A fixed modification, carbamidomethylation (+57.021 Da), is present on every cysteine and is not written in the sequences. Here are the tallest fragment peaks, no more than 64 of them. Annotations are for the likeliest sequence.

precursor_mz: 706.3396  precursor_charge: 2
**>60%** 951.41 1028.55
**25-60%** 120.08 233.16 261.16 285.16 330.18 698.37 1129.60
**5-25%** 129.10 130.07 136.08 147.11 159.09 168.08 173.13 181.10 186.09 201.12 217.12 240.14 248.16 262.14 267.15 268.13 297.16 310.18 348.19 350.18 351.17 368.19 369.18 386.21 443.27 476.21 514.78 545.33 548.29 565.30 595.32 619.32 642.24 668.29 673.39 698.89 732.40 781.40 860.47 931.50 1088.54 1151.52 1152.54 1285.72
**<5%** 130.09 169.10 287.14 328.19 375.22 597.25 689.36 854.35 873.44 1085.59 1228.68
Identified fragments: {"147.11": "y1", "310.18": "y2", "597.25": "y5", "668.29": "y6", "854.35": "y8", "951.41": "y9", "476.21": "y9²⁺", "1151.52": "y11", "261.16": "b2", "348.19": "b3", "129.10": "y1-H2O", "130.09": "y1-NH3", "330.18": "b3-H2O", "443.27": "b4-H2O", "233.16": "a2", "120.08": "immonium F", "136.08": "immonium Y"}
Putative IDs: {"LFSIPADAGDDYK": 0.99}
Chemical formula: C64H94N14O22; Calculated mass: 1410.6667 Da; Share of listed intensity explained: 33%; Cleavages seen: 8 of 12; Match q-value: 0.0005; Protein: Dipeptidyl-peptidase 5 (AO090011000795-A, Q9Y8E3); Residues: 368-380; Species: Aspergillus oryzae; Order not fixed by the main ion series: L1-F2, A6-D7, G9-D11

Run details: The study covers Lathyrus oleraceus and Aspergillus oryzae RIB40. Sample conditions: material: aqueous extract of colonized pea; time: 7 days; medium: whole yellow pea (solid-state fermentation). The proteins underwent trypsin digestion. Acquired on Orbitrap Exploris 480.